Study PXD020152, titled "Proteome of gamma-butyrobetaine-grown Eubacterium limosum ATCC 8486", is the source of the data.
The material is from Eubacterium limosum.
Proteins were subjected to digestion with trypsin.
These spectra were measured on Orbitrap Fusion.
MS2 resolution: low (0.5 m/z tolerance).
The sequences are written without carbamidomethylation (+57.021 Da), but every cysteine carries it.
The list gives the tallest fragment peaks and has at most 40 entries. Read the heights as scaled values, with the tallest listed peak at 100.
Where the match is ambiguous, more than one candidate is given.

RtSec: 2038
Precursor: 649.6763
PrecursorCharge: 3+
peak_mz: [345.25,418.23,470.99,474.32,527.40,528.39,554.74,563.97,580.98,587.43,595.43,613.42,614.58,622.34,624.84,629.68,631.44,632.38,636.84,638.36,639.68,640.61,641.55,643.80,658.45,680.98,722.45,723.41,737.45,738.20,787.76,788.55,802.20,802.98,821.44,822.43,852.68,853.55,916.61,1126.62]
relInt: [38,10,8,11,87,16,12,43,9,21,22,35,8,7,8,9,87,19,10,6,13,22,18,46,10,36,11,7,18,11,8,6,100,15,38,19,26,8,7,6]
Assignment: KGEYIMVPLEEALETPK
Chance of being right: 99%
Mods: none
Chemical formula: C88H143N19O28S
Calculated monoisotopic mass: 1946.0071 Da
Mass error: +0.0 ppm
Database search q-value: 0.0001
Protein match: ATP-dependent 6-phosphofructokinase (pfkA, A0AAC9QW46)
Taxon: Eubacterium limosum
Measured neutral mass: 1946.007 Da
Fragment annotation: 345.25: y3 | 474.32: y4 | 563.97: y10²⁺ | 580.98: b10²⁺ | 587.43: y5 | 613.42: y11²⁺ | 643.80: p-H2O³⁺ | 658.45: y6 | 680.98: b12²⁺ | 722.45: b6 | 737.45: b13²⁺ | 802.20: b14²⁺ | 821.44: b7 | 822.43: b7 isotope | 852.68: b15²⁺ | 916.61: y8 | 1126.62: y10